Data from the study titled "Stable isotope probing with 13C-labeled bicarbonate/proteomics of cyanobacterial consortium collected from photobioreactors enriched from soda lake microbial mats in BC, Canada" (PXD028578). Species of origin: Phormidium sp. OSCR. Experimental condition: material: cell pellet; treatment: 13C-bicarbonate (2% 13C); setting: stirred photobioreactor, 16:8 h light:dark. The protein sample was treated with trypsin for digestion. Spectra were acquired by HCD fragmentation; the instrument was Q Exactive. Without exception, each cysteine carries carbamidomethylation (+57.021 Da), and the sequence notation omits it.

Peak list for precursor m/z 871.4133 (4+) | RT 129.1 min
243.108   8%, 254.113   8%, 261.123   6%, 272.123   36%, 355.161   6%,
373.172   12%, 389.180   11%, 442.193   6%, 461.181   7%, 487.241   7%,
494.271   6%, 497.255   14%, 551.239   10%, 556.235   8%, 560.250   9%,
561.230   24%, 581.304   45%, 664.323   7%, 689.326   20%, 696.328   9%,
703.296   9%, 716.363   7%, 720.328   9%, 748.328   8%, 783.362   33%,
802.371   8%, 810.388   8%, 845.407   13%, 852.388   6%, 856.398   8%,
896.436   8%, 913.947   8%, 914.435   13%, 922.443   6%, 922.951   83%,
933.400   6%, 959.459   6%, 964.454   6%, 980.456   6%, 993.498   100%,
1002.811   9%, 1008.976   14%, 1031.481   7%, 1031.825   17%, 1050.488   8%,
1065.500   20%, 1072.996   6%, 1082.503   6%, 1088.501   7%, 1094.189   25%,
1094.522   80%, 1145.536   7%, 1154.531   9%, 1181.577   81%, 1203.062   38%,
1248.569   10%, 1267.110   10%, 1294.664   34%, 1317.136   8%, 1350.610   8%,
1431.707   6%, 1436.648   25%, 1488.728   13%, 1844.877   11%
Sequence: TTSTSNQMVKPYQGDPQMGHLSTPISDSAFTR
ID confidence: 0.99
Elemental formula: C147H232N42O52S2 | Precursor mass error: -0.0 ppm | Share of listed intensity explained: 79% | Bond coverage: 22 of 31 | Neutral mass: 3481.624 Da | Order not shown by the fragments: S3-T4, S5-N6, M8-V9, P16-Q17, S22-T23, A29-R32
Peak identities:
y4	494.27
y5	581.30
y6	696.33
y7	783.36
y8	896.44
y9	993.50
y9 2+	497.26
y11	1181.58
y12	1294.66
y13	1431.71
y13 2+	716.36
y14	1488.73
y15 2+	810.39
y17	1844.88
y17 2+	922.95
y18 2+	980.46
y19 2+	1008.98
y20 2+	1073.00
y21 2+	1154.53
y22 2+	1203.06
y22 3+	802.37
y23 2+	1267.11
y26 3+	964.45
y28 3+	1031.48
y30 3+	1094.19
b7	720.33
y17-H2O 2+	913.95
y17-NH3 2+	914.44
y21-H2O 2+	1145.54
b3-H2O	272.12
b4-H2O	373.17
b7-NH3	703.30
b9-NH3	933.40
NQ internal	243.11
PY internal	261.12
PYQ internal	389.18
SNQM internal	461.18
PQMGH internal	551.24
PYQGD internal	561.23
PQMGHL internal	664.32
y30 3+ iso1	1094.52